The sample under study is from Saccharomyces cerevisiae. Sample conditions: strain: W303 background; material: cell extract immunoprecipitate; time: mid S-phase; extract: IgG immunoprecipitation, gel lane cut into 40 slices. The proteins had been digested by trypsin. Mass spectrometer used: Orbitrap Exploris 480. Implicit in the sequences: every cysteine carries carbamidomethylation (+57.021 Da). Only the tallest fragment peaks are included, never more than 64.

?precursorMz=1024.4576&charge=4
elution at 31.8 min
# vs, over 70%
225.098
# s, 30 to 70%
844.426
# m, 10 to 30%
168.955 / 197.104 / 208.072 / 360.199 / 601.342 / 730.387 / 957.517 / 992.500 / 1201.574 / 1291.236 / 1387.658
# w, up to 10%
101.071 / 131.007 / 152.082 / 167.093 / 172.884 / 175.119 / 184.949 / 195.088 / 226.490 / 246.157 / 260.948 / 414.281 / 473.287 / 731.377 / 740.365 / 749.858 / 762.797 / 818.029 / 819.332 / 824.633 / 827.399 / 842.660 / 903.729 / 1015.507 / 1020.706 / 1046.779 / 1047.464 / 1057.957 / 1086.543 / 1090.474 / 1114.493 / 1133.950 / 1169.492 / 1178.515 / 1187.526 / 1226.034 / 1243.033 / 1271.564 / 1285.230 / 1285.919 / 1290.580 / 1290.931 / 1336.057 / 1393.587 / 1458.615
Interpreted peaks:
y1 +R	175.119
y2 +A	246.157
y3 +N	360.199
y4 +L	473.287
y5 +Q	601.342
y6 +E	730.387
y7 +N	844.426
y8 +I	957.517
y9 +E	1086.543
y10 +D	1201.574
y12 +GE	1387.658
y34+++	1290.931
b2 +SH	225.098
b13++	762.797
b14++ +L	819.332
b19++	1090.474
b21++ +SA	1169.492
b22++ +I	1226.034
b23++ +E	1290.580
b28+++	1046.779
y7-NH3	827.399
a2	197.104
immonium Q	101.071
First choice: SHPENDEDREGEELKNNGESAIEQGEDEINEQLNAR (prob. 0.99)
Mods: none
Precursor mass error: +1.1 ppm
Cleavages seen: 18 of 35
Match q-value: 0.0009
Organism: Saccharomyces cerevisiae
Observed mass: 4093.801 Da